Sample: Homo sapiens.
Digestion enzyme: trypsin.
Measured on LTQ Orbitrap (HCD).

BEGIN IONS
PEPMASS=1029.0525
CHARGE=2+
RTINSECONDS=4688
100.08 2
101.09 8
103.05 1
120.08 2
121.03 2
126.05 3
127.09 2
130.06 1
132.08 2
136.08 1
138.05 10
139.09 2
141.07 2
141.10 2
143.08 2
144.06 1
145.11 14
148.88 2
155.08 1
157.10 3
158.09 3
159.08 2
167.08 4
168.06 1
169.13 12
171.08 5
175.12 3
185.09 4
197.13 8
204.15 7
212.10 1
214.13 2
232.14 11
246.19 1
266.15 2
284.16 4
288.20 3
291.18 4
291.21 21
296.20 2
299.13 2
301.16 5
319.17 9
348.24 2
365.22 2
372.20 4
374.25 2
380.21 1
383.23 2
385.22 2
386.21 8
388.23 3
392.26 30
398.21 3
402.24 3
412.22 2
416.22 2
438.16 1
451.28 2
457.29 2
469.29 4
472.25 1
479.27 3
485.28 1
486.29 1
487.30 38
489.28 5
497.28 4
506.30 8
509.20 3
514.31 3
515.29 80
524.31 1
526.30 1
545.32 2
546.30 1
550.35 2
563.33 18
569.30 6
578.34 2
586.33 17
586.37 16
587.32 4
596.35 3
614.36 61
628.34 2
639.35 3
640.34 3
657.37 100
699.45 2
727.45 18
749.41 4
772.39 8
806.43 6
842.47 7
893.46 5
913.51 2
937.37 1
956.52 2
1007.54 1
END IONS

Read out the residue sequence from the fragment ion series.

For the precursor at m/z 1029.0525 in charge state 2+, the neutral mass is 2056.090 Da.

y ladder from the C-terminus, baseline water + proton = 19.018:
y1 175.12: +156.10 = R
y2 288.20: +113.08 = L/I
y3 402.24: +114.04 = N
y4 489.28: +87.04 = S
y5 586.33: +97.05 = P
y6 657.37: +71.04 = A
y7 772.39: +115.02 = D
y9 956.52: +184.13 = a gap that could be A + L/I
Subtract the last y ion from the whole peptide (MH+): 1100.58 = a gap that this step does not resolve

b ladder, starting at 1.007 for a proton, read from the N-terminus:
b1 232.14: +231.13 = S with the terminal +144.10
b2 319.17: +87.03 = S
b3 416.22: +97.05 = P
b4 515.29: +99.07 = V
b5 614.36: +99.07 = V
b6 727.45: +113.09 = L/I
b7 842.47: +115.02 = D
b8 913.51: +71.04 = A

Across the two ladders, b 913.51 to the complement of y 956.52: 188.08 = a gap that could be G + M, or S + T

Sequence with mass gaps: [iTRAQ4plex]-SSPVVLDA<gap 188.08><gap 184.13>DAPSNLR. Leu and Ile weigh the same, so both are written L.

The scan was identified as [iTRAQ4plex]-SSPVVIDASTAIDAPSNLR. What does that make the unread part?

ST accounts for the 188.08 gap (calc. 188.080).
AI accounts for the 184.13 gap (calc. 184.121).
The peptide's calculated mass is 2056.092 Da.

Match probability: 0.99
Peaks accounted for: 175.12 -> y1; 288.20 -> y2; 402.24 -> y3; 489.28 -> y4; 586.33 -> y5; 657.37 -> y6; 772.39 -> y7; 956.52 -> y9; 232.14 -> b1; 319.17 -> b2; 416.22 -> b3; 515.29 -> b4; 614.36 -> b5; 727.45 -> b6; 842.47 -> b7; 913.51 -> b8; 158.09 -> y1-NH3; 385.22 -> y3-NH3; 472.25 -> y4-NH3; 569.30 -> y5-NH3; 639.35 -> y6-H2O; 640.34 -> y6-NH3; 301.16 -> b2-H2O; 398.21 -> b3-H2O; 497.28 -> b4-H2O; 596.35 -> b5-H2O; 204.15 -> a1; 291.18 -> a2; 388.23 -> a3; 487.30 -> a4; 586.37 -> a5; 699.45 -> a6; 141.07 -> AS-H2O internal; 157.10 -> SP-CO internal; 159.08 -> AS internal; 167.08 -> SP-H2O internal; 169.13 -> PV-CO internal; 185.09 -> SP internal; 197.13 -> PV internal; 266.15 -> SPV-H2O internal; 284.16 -> SPV internal; 296.20 -> PVV internal; 299.13 -> PSN internal; 383.23 -> SPVV internal; 412.22 -> PSNL internal; 524.31 -> PVVID internal; 145.11 -> intact tag